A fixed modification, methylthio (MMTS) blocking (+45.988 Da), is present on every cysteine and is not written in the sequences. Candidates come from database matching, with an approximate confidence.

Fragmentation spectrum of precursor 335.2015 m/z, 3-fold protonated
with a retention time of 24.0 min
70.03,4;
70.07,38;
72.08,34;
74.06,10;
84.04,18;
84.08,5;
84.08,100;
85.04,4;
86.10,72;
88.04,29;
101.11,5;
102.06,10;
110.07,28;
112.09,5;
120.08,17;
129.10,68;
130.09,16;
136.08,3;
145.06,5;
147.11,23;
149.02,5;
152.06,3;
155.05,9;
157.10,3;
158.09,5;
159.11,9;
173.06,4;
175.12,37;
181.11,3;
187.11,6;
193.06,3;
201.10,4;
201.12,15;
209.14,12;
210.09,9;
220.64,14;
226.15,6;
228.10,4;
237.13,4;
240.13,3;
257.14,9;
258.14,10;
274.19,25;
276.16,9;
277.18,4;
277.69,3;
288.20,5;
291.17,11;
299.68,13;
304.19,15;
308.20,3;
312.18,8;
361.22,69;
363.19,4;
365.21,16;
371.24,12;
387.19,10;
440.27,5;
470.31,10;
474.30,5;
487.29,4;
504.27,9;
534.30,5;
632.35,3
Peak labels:
m/z 175.12: y1
m/z 274.19: y2
m/z 361.22: y3
m/z 181.11: y3++
m/z 474.30: y4
m/z 129.10: b2++
m/z 158.09: y1-NH3
m/z 257.14: b5-NH3++
m/z 101.11: a1
m/z 387.19: TGDL internal
m/z 72.08: immonium V
m/z 74.06: immonium T
m/z 84.08: immonium K-NH3
m/z 86.10: immonium L/I
m/z 88.04: immonium D
m/z 112.09: immonium R-NH3
Peptide matches:
- KKTGDLSVR, probability 0.98
Mods: none | Formula: C42H78N14O14 | Calculated mass: 1002.5822 Da | Error: +0.5 ppm | Backbone bonds with an ion: 5 of 8 | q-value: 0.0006 | Species: Saccharomyces cerevisiae | Precursor neutral mass: 1002.583 Da

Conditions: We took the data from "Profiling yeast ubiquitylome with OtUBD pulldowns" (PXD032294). Biological source: Saccharomyces cerevisiae. Experimental condition: material: whole cell lysate, affinity pulldown eluate; medium: YPD; time: mid-exponential phase. Proteolytic enzyme: trypsin. The instrument used was Q Exactive.